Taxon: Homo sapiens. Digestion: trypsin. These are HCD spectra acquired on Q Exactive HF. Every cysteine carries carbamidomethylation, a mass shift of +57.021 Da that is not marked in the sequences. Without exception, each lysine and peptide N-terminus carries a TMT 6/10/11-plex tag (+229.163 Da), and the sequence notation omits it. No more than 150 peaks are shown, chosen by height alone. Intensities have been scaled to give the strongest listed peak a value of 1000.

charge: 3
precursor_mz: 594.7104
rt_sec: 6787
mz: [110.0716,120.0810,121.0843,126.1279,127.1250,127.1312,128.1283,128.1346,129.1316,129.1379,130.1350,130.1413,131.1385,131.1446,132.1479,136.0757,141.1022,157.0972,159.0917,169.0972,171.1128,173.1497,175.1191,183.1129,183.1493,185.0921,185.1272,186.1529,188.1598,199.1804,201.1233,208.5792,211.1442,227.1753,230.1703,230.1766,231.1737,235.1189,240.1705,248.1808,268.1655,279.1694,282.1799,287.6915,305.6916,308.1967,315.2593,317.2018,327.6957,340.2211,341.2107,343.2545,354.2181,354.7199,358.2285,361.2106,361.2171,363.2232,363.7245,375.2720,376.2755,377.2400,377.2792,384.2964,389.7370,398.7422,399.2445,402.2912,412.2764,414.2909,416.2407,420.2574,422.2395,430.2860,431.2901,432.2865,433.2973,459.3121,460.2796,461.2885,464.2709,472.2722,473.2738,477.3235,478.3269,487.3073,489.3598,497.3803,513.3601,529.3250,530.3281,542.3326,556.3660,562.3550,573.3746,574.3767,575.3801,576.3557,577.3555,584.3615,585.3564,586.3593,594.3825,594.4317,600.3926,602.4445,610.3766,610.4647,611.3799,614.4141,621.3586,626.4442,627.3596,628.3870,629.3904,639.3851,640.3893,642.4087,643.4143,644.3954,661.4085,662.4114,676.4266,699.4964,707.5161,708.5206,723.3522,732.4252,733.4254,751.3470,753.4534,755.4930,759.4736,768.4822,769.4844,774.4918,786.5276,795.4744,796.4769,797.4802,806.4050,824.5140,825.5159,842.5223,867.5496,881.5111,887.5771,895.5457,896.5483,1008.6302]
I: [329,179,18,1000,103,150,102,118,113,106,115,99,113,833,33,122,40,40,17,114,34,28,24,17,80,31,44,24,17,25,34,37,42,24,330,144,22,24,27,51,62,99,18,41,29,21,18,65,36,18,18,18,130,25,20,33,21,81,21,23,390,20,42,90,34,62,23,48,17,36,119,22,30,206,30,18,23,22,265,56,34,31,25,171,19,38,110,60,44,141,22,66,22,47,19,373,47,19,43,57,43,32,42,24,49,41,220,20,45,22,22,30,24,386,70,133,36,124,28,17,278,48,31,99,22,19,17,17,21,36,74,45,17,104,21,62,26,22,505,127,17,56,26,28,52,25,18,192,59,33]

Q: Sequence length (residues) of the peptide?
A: 13 amino acid residues.

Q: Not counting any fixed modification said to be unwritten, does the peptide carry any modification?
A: No, nothing to report.

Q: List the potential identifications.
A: SLPTPAVLLSPTK [0.99]

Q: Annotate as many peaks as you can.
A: 126.1279 = tag reporter; 127.1250 = tag reporter; 127.1312 = tag reporter; 128.1283 = tag reporter; 128.1346 = tag reporter; 129.1316 = tag reporter; 129.1379 = tag reporter; 130.1350 = tag reporter; 130.1413 = tag reporter; 131.1385 = tag reporter; 131.1446 = tag reporter; 132.1479 = tag reporter+i; 230.1703 = whole tag; 231.1737 = whole tag+i; 268.1655 = int(PAV); 287.6915 = y3^2; 317.2018 = b1; 376.2755 = y1; 377.2792 = y1+i; 402.2912 = a2; 412.2764 = b2-H2O; 430.2860 = b2; 431.2901 = b2+i; 459.3121 = y2-H2O; 477.3235 = y2; 478.3269 = y2+i; 556.3660 = y3-H2O; 574.3767 = y3; 575.3801 = y3+i; 600.3926 = a4; 610.3766 = b4-H2O; 611.3799 = b4-H2O+i; 628.3870 = b4; 629.3904 = b4+i; 661.4085 = y4; 662.4114 = y4+i; 768.4822 = a6; 769.4844 = a6+i; 774.4918 = y5; 796.4769 = b6; 797.4802 = b6+i; 867.5496 = a7; 887.5771 = y6; 895.5457 = b7; 896.5483 = b7+i; 1008.6302 = b8